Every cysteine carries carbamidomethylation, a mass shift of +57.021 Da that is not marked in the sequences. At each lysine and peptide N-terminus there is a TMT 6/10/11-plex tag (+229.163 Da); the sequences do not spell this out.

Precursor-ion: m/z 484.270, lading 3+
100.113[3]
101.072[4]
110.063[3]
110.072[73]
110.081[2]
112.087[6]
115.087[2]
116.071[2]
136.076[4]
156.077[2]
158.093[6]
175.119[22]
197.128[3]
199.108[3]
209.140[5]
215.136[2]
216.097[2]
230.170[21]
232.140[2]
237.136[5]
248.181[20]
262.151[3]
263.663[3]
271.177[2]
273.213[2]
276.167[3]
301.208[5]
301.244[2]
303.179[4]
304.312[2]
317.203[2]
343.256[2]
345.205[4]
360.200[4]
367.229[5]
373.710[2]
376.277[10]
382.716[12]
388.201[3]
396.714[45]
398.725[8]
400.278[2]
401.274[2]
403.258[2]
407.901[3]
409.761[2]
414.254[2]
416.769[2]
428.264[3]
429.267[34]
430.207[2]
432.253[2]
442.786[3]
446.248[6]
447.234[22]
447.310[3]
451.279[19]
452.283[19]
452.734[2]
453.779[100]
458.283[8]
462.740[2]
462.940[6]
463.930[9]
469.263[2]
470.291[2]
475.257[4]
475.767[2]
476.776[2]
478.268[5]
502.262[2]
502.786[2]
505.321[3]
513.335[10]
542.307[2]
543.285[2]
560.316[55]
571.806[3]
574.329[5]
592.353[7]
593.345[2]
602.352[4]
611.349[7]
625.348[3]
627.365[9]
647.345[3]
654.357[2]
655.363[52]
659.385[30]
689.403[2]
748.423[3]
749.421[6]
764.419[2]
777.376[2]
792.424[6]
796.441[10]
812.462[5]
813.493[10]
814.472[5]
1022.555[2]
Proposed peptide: AQPEHVISQGR
Est. probability: 99%
Share of listed intensity explained: 53%
Source protein: 3-mercaptopyruvate sulfurtransferase (Mpst, P97532)
Protein positions: 283-293
Protein's organism: Rattus norvegicus
Order not fixed by the main ion series: P3-E4
Peak labels:
110.07 H immonium
560.32 y5
655.36 b4
396.71 b5^2
429.27 b2
659.39 y6
447.23 y4
175.12 y1
230.17 cleaved tag
796.44 y7
627.37 a4
398.73 y7^2
158.09 y1-NH3
446.25 b6^2
792.42 b5
112.09 R-NH3 immonium
301.21 b1
209.14 internal HV-CO
478.27 parent-H2O^3
237.14 internal HV
101.07 Q immonium
360.20 y3
388.20 b5-NH3^2
401.27 a2
430.21 y4-NH3
543.29 y5-NH3
542.31 y5-H2O
216.10 internal SQ
232.14 y2
502.79 b7^2
273.21 a1

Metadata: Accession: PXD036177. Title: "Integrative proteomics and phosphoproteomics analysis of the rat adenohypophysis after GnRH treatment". The specimen is from Rattus norvegicus. Sample details: material: adenohypophysis; multiplexed conditions: negative control and GnRH (gonadorelin) treated. The peptides come from proteins digested with trypsin. Acquired on Q Exactive HF with HCD.